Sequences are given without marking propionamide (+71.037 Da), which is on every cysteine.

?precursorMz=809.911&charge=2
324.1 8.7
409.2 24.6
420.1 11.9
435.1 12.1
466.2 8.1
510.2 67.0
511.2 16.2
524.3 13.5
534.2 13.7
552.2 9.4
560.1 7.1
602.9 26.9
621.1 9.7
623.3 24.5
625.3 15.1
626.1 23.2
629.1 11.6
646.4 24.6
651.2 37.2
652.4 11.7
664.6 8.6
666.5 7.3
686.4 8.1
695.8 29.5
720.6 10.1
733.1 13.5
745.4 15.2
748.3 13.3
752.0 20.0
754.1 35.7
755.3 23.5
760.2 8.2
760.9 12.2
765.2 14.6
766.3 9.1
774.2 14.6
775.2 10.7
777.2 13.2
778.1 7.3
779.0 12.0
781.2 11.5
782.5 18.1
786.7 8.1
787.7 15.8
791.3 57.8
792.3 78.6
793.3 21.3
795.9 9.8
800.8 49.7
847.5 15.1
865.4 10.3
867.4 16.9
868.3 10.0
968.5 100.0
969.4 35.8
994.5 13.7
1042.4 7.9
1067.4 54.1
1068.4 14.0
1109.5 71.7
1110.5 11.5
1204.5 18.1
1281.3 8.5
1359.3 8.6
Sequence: VEVSHVTLEDTPHR
Estimated confidence: confident
Lower-ranked matches: nothing close
Molecular formula: C69H111N21O24 | Calculated mass: 1617.8111 Da | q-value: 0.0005 | From protein: Zinc finger CCCH domain-containing protein 13 (Zc3h13, E9Q784) | Protein's organism: Mus musculus | Order not shown by the fragments: V1-E2, P12-R14
Annotation:
- y8+, 968.5
- b10+, 1109.5
- y4+, 510.2
- y9+, 1067.4
- prec-H2O++, 800.8
- b6+, 651.2
- y8+ isotope, 969.4
- y6+, 754.1
- y12++, 695.8
- y10++, 602.9
- y3+, 409.2
- y11++, 646.4
- a6+, 623.3
- y10+, 1204.5
- y7+, 867.4
- y4+ isotope, 511.2
- y5+, 625.3
- b8-H2O+, 847.5
- y9+ isotope, 1068.4
- b9+, 994.5
- b5-H2O+ or y9++, 534.2
- a5+, 524.3
- b6+ isotope, 652.4
- b10+ isotope, 1110.5
- b8+, 865.4
- y7+ isotope, 868.3
- b5+, 552.2

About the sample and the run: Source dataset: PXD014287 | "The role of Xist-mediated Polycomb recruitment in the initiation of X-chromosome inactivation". The sample derives from Mus musculus. The sample: strain: male embryonic stem cells, Xist-TetOP; material: differentiating embryonic stem cells; treatment: doxycycline (Xist induction); dose: 1.5 µg/ml; time: day 3 of differentiation; medium: LIF withdrawal differentiation medium (DMEM, 10% FBS); extract: Xist ChIRP pull-down, SDS-PAGE separated. The sample was digested using trypsin. Spectra from LTQ Orbitrap Velos. The fragment scans are low resolution (about ±0.5 m/z).